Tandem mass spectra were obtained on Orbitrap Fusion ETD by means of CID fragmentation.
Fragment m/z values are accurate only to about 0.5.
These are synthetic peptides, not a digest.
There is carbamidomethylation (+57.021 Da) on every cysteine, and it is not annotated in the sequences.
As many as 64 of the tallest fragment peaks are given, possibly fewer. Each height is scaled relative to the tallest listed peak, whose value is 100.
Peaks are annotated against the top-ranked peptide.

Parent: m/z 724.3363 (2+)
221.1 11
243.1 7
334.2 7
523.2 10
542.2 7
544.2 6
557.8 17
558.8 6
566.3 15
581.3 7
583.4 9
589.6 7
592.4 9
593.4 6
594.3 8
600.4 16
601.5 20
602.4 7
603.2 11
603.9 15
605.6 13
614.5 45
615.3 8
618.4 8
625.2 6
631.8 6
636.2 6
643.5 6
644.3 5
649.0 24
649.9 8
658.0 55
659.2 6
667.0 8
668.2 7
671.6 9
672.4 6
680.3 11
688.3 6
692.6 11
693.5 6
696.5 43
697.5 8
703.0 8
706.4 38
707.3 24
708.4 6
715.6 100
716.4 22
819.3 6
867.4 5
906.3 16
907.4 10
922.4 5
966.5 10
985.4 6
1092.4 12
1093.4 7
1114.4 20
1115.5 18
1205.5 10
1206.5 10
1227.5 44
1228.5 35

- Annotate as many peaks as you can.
  221.1 y(2) +SD
334.2 y(3) +L
625.2 y(5) +QY
819.3 y(7) +GH
906.3 y(8) +S
1092.4 y(10) +GE
1205.5 y(11) +L
603.2 y(11)^2+
243.1 b(2) +LE
542.2 b(5) +LGE
1114.4 b(10)
557.8 b(10)^2+
1227.5 b(11) +L
614.5 b(11)^2+
658.0 b(12)^2+ +S
715.6 precursor-18^2+
907.4 y(8) 13C
1093.4 y(10) 13C
1228.5 b(11) 13C

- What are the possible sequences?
  LELGESGHQYLSD - high, 99%

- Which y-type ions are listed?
  y2, y3, y5, y7, y8, y10 and y11.

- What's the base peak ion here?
  Ion: precursor-18^2+. m/z: 715.6. Corresponds to the whole peptide after loss of water.

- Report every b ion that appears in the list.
  b2, b5, b10, b11 and b12.

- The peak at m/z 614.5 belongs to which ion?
  Assignment for m/z 614.5: b(11)^2+, i.e. the first 11 residues (LELGESGHQYL), charge 2+.